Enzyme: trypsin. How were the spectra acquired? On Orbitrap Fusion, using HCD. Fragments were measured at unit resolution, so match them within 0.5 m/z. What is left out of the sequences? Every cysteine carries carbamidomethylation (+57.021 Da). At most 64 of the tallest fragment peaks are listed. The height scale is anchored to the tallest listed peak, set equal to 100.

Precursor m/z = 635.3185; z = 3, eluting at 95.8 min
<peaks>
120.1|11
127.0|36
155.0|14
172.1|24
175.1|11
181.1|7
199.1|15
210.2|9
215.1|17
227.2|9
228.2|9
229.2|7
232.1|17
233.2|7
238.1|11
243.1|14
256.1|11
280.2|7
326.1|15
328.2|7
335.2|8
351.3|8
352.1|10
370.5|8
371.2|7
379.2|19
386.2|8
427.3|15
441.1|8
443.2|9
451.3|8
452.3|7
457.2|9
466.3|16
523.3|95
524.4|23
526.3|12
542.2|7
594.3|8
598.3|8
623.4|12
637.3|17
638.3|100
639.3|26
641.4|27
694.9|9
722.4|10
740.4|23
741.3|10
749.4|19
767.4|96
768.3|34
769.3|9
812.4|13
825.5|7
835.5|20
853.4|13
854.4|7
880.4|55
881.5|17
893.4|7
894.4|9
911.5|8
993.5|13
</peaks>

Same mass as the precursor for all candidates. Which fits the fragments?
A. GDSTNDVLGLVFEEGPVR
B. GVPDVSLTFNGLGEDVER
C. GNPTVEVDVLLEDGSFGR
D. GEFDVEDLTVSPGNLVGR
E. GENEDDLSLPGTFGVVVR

Candidate C.

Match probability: 0.99
Fragment ions: {"120.1": "immonium F", "172.1": "b2", "175.1": "y1", "232.1": "y2", "352.1": "b4-H2O", "379.2": "y3", "451.3": "b5-H2O", "466.3": "y4", "523.3": "y5", "524.4": "y5 M+1", "598.3": "b6", "638.3": "y6", "639.3": "y6 M+1", "749.4": "y7-H2O", "767.4": "y7", "768.3": "y7 M+1", "812.4": "b8", "880.4": "y8", "881.5": "y8 M+1", "893.4": "b9-H2O", "911.5": "b9", "993.5": "y9"}